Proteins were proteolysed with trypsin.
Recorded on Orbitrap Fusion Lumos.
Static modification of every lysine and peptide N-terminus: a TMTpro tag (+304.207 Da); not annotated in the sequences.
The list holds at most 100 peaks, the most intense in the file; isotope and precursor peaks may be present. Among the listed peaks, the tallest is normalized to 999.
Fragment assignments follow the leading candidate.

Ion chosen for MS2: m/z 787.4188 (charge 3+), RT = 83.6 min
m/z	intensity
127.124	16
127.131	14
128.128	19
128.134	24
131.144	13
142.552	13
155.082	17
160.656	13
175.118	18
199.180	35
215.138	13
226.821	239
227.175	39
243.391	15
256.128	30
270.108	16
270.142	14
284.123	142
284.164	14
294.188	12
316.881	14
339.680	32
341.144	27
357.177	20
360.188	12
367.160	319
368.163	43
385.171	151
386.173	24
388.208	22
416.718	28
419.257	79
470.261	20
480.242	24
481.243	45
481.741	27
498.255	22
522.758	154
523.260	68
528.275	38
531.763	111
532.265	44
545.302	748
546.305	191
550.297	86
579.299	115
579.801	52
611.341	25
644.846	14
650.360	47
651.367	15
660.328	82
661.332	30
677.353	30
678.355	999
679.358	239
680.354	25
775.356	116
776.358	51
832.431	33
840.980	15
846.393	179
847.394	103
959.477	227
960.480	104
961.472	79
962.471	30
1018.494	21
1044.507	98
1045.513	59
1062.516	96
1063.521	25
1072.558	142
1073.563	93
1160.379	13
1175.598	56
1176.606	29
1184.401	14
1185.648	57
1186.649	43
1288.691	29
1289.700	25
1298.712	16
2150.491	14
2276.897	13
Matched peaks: 175.118 y(1) +R, 545.302 y(5), 660.328 y(6) +D, 775.356 y(7) +D, 846.393 y(8) +A, 959.477 y(9) +I, 480.242 y(9)++, 1072.558 y(10) +I, 1185.648 y(11) +L, 1298.712 y(12) +L, 419.257 b(1) +N, 550.297 b(2) +M, 678.355 b(3) +Q, 832.431 b(5) +PG, 1062.516 b(7) +ET, 1175.598 b(8) +L, 1288.691 b(9) +L, 360.188 y(3)-NH3, 528.275 y(5)-NH3, 1044.507 b(7)-H2O, 650.360 a(3), 155.082 int(PG), 199.180 int(LL-CO), 215.138 int(TL), 227.175 int(LL), 270.142 int(PAT), 284.123 int(PGE), 385.171 int(PGET), 498.255 int(PGETL), 611.341 int(PGETLL), 127.124 reporter ion, 127.131 reporter ion, 128.128 reporter ion, 128.134 reporter ion, 131.144 reporter ion, 386.173 int(PGET) 13C, 546.305 y(5) 13C, 651.367 a(3) 13C, 661.332 y(6) 13C, 679.358 b(3) 13C, 776.358 y(7) 13C, 847.394 y(8) 13C, 960.480 y(9) 13C, 1045.513 b(7)-H2O 13C, 1063.521 b(7) 13C, 1073.563 y(10) 13C, 1176.606 b(8) 13C, 1186.649 y(11) 13C, 1289.700 b(9) 13C
Sequences that fit:
1. NMQPGETLLIIADDPATTR | 99%
Calculated mass: 2359.2378 Da
Precursor error: -1.4 ppm
Intensity explained: 73%